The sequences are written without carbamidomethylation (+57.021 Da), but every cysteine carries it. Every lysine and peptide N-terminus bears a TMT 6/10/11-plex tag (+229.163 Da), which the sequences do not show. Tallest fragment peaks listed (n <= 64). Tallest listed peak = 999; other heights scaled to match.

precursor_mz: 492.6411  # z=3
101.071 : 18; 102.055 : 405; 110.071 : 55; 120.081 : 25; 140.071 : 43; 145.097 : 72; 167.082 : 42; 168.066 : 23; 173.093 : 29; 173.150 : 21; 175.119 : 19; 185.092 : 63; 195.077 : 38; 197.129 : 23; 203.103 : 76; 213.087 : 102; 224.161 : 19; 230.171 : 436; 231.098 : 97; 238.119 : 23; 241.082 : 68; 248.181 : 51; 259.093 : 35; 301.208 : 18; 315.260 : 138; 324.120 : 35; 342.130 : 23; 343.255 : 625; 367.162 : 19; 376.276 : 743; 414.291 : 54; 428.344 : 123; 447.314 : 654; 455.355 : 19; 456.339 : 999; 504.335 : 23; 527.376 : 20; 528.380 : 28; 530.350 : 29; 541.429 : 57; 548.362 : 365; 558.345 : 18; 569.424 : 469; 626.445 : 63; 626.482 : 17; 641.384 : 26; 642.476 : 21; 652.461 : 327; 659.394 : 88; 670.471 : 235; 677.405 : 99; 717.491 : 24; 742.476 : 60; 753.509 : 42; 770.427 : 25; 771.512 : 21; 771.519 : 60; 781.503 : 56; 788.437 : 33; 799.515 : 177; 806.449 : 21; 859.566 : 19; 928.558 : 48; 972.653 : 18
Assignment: LIITEETAK
Match probability: 99%
Alternatives: -
Elemental formula: C61[13C]8H120N12[15N]2O20
Monoisotopic mass: 1474.9012 Da
Precursor mass error: +0.2 ppm
Explained intensity: 87%
Bond coverage: 8 of 8
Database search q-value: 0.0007
Protein: Phenylalanine--tRNA ligase beta subunit (FARSB, Q9NSD9)
Position in protein: 108-116
Protein's organism: Homo sapiens
Neutral mass: 1474.901 Da
Stretches of unproven order: none
Labelled peaks:
- 102.06: immonium E
- 145.10: internal-TA-CO
- 173.09: internal-TA
- 203.10: internal-TE-CO
- 213.09: internal-TE-H2O
- 224.16: y2++
- 230.17: cleaved tag
- 231.10: internal-TE
- 241.08: internal-EE-H2O
- 259.09: internal-EE
- 315.26: a1
- 343.26: b1
- 376.28: y1
- 428.34: a2
- 447.31: y2
- 456.34: b2
- 530.35: y3-H2O
- 541.43: a3
- 548.36: y3
- 569.42: b3
- 642.48: a4
- 652.46: b4-H2O
- 659.39: y4-H2O
- 670.47: b4
- 677.41: y4
- 771.52: a5
- 781.50: b5-H2O
- 788.44: y5-H2O
- 799.52: b5
- 806.45: y5
- 928.56: b6

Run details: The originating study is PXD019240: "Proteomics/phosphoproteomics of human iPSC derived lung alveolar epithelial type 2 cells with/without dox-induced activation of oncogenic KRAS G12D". Origin (species): Homo sapiens. Sample conditions: strain: iPSC line with NKX2-1 GFP and SFTPC tdTomato reporters; material: iPSC-derived alveolar epithelial type 2 cells; genotype: doxycycline-inducible KRAS G12D in AAVS1; extract: whole proteome; tmt mix: doxycycline vs vehicle. The protein sample was treated with trypsin for digestion. Instrument of acquisition: Q Exactive HF-X. These are deconvoluted peaks, so an ion of higher charge, the precursor included, can appear at its 1+ m/z.